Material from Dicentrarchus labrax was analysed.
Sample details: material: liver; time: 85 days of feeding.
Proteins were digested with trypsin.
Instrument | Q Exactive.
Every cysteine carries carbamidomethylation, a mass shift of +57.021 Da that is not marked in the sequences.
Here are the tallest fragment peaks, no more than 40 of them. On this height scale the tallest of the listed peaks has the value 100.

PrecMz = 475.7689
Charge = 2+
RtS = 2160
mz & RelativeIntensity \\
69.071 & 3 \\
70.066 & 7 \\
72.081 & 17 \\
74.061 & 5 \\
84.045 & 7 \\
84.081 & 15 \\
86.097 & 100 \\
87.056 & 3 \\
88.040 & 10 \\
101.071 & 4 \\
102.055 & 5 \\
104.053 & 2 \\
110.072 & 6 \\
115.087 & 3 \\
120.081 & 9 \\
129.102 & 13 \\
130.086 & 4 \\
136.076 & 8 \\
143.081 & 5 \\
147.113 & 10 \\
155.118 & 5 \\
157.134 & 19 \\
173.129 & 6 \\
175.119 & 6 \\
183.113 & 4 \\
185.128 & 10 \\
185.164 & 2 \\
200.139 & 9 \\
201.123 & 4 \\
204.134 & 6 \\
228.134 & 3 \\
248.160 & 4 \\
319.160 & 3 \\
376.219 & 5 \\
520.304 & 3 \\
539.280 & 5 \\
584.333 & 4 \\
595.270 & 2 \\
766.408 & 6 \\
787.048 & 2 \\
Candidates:
#1 LAGGLYGATK (confidence 0.99)
Modified residues: none
Calculated monoisotopic mass: 949.5233 Da
Matched intensity: 60%
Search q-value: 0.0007
Protein's organism: Dicentrarchus labrax
Observed mass: 949.523 Da
Matched peaks: 147.113 -> y1 | 248.160 -> y2 | 376.219 -> y4 | 539.280 -> y5 | 766.408 -> y8 | 185.128 -> b2 | 129.102 -> y1-18 | 130.086 -> y1-17 | 157.134 -> a2 | 228.134 -> GGL internal | 74.061 -> imm. T | 84.081 -> imm. K-17 | 86.097 -> imm. L/I | 136.076 -> imm. Y